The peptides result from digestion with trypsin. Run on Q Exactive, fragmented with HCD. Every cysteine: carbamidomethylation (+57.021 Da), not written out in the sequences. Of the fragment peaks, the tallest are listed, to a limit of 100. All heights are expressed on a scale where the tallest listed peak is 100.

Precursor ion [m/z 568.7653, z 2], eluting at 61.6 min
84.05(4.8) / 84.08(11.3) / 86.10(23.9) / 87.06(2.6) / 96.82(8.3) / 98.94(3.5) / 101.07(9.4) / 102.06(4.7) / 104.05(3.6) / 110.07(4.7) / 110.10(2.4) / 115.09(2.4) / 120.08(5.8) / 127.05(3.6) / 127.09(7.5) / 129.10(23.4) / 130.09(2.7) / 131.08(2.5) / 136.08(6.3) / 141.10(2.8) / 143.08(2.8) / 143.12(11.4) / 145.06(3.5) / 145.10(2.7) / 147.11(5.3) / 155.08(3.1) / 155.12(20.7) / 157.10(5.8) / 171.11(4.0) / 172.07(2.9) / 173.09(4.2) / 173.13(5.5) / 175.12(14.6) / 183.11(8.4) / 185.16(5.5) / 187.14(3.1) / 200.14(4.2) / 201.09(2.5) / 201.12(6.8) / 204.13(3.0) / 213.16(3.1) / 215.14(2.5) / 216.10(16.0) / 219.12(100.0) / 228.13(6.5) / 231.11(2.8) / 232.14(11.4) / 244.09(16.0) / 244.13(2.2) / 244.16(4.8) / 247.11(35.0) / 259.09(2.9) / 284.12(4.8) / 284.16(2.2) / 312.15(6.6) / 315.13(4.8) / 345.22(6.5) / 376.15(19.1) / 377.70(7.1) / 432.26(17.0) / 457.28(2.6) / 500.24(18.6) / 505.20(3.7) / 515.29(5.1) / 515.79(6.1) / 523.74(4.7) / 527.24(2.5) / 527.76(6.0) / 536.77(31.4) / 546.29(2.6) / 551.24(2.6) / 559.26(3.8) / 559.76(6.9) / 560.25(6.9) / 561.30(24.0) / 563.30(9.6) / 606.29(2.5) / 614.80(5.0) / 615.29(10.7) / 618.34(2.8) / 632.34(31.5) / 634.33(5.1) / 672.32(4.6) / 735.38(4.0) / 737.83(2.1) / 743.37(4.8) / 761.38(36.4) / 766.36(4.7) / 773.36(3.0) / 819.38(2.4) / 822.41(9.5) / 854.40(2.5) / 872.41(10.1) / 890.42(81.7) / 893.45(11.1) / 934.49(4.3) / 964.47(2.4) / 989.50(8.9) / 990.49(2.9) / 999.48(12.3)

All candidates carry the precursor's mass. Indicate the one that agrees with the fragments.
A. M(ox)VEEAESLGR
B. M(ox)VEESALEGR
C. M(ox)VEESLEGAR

A, peptide M(ox)VEEAESLGR. Matching b and y ions: 12 for A, 9 for B and 8 for C.

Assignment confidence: secure, 99%
Annotated peaks: imm(E-H2O) = 84.05, imm(L/I) = 86.10, imm(E) = 102.06, imm(M) = 104.05, int(LG-CO) = 143.12, int(LG) = 171.11, int(EA-CO) = 173.09, int(SL-CO) = 173.13, y1 = 175.12, b2-CH4SO = 183.11, int(EA) = 201.09, int(SL) = 201.12, a2 = 219.12, y2 = 232.14, b2 = 247.11, int(EE) = 259.09, b3-CH4SO = 312.15, y3 = 345.22, b3 = 376.15, y4 = 432.26, b4 = 505.20, precursor-CH4SO 2+ = 536.77, precursor-H2O 2+ = 559.76, precursor-NH3 2+ = 560.25, y5 = 561.30, y6 = 632.34, y7-H2O = 743.37, y7 = 761.38, y8-H2O = 872.41, y8 = 890.42, y9 = 989.50